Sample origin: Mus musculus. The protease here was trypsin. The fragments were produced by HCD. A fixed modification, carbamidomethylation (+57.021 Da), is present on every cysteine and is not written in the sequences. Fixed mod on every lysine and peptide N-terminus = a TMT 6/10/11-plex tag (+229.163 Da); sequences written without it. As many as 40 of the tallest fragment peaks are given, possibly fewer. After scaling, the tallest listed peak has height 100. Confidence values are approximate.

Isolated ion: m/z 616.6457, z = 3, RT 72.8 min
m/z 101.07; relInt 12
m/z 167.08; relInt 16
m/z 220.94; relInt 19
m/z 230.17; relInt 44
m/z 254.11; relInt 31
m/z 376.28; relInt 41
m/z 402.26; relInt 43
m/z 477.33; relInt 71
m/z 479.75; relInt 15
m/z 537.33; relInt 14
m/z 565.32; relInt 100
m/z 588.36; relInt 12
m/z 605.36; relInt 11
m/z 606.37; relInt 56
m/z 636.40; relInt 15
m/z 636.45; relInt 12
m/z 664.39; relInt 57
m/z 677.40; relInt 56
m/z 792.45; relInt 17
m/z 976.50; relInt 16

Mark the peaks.
376.28 = y1, 477.33 = y2, 606.37 = y3, 677.40 = y4, 402.26 = b2, 565.32 = b3, 664.39 = b4, 792.45 = b5, 588.36 = y3-H2O, 479.75 = y7-H3PO4++, 976.50 = b7-H3PO4, 537.33 = a3, 636.40 = a4, 101.07 = Q immonium, 230.17 = whole tag

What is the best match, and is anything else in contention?
1. ATYVQDS[+79.9663]PAETK: secure